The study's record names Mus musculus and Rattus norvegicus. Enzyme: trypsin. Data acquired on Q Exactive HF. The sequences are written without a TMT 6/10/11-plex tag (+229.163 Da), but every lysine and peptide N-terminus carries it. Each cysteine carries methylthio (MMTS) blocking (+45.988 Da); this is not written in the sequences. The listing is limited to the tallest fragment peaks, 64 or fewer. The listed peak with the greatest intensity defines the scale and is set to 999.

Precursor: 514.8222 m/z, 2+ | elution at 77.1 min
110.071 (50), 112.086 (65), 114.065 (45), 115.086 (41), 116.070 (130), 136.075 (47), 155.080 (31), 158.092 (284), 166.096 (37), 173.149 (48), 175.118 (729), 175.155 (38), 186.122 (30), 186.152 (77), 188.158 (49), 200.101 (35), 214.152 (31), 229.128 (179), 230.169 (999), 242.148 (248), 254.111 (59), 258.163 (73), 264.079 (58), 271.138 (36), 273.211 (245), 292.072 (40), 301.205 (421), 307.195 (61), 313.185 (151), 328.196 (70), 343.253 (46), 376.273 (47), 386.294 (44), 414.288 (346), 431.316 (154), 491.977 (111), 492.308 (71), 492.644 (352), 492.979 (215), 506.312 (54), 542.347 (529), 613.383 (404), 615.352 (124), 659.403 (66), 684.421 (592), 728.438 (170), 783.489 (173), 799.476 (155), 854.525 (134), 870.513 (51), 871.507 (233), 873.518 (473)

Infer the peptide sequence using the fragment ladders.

With m/z 514.8222 and charge 2+, the precursor has a neutral mass of 1027.630 Da.

y series, read from the C-terminus, starting from water plus a proton (19.018):
y1 175.118: +156.100 = R
y? 615.352: +440.234 = a gap that this step does not resolve
y? 728.438: +113.086 = L/I
Interval from the last y ion to the full peptide (MH+): 300.20 = A with the terminal +229.16

We read the b series from the N-terminus, starting from a proton (1.007):
b1 301.205: +300.198 = A with the terminal +229.16
b2 414.288: +113.083 = L/I
b3 542.347: +128.059 = Q
b4 613.383: +71.036 = A
b5 684.421: +71.038 = A
b6 783.489: +99.068 = V
b7 854.525: +71.036 = A
MH+ minus water minus the last b ion: 156.10 = R

Record: peptide ALQAAVAR, matched; mass 1027.634 Da, calculated. The masses do not tell L from I, so that choice is not read from the ladders.

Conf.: 99%
Assignments: 175.118 -> y1+ +R; 615.352 -> y6+; 728.438 -> y7+ +L; 301.205 -> b1+ +A; 414.288 -> b2+ +L; 542.347 -> b3+ +Q; 613.383 -> b4+ +A; 684.421 -> b5+ +A; 783.489 -> b6+ +V; 854.525 -> b7+ +A; 158.092 -> y1-NH3+; 229.128 -> y2-NH3+; 328.196 -> y3-NH3+; 273.211 -> a1+; 386.294 -> a2+; 506.312 -> p-NH3++; 200.101 -> int(QA); 214.152 -> int(LQ-CO); 242.148 -> int(LQ); 271.138 -> int(QAA); 313.185 -> int(LQA); 112.086 -> immonium R-NH3; 230.169 -> intact tag